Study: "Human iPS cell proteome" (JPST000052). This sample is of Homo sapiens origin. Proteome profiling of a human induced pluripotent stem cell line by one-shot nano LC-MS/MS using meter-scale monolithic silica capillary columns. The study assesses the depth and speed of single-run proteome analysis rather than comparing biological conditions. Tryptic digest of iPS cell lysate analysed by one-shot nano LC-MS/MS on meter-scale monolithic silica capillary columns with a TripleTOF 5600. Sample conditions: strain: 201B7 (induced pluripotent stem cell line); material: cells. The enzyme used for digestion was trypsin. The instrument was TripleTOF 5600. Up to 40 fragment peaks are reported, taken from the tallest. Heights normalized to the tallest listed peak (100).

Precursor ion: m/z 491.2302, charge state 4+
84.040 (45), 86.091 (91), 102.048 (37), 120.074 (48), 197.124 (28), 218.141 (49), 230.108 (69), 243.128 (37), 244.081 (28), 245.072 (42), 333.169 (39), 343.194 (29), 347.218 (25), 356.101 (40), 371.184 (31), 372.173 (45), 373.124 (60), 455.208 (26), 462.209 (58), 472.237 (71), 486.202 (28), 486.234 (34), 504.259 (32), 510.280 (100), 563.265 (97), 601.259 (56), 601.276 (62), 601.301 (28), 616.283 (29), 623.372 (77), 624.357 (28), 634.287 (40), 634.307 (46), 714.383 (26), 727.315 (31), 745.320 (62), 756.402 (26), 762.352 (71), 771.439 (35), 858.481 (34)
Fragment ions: 333.169 y3; 462.209 y4; 563.265 y5; 634.307 y6; 762.352 y7; 230.108 b2; 343.194 b3; 472.237 b4; 601.276 b5; 616.283 y6-H2O; 745.320 y7-NH3; 455.208 b4-NH3; 372.173 LEE internal
Rank 1: TQLEELEDELQATEDAK
Conf.: 90%
Precursor error: -10.0 ppm
Intensity explained: 38%
Backbone bonds with an ion: 9 of 16
Residues whose order the peaks leave open: T1-Q2, L6-L10, D15-K17